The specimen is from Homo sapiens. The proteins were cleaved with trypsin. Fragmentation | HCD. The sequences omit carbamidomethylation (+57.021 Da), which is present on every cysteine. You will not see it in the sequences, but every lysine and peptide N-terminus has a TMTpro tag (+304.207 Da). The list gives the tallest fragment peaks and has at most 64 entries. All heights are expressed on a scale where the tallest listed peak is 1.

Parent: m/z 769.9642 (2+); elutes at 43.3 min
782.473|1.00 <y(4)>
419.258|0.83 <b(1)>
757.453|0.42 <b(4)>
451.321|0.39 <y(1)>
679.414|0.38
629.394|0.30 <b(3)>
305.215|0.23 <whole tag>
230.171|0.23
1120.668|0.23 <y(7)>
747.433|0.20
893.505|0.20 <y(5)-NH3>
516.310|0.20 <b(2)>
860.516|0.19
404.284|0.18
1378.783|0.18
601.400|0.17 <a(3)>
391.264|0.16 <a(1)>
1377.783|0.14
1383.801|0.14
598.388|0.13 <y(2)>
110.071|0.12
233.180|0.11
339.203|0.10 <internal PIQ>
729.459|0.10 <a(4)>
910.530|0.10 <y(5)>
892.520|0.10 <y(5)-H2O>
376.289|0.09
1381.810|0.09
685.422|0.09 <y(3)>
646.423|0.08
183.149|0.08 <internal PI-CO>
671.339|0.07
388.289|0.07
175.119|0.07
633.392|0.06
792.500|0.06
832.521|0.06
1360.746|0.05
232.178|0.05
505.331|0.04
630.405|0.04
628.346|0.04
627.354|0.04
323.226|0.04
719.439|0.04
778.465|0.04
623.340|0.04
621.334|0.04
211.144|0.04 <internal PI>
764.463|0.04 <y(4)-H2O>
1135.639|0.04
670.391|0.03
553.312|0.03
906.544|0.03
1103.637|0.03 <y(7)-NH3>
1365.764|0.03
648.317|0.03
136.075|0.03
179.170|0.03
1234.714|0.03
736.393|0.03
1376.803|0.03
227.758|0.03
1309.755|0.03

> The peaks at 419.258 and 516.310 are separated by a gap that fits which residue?
Measured gap 97.052 versus residue mass 97.053: a match to proline (P).

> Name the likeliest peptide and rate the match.
NPIQPSFK
Reliability: 99%
Other possibilities: n/a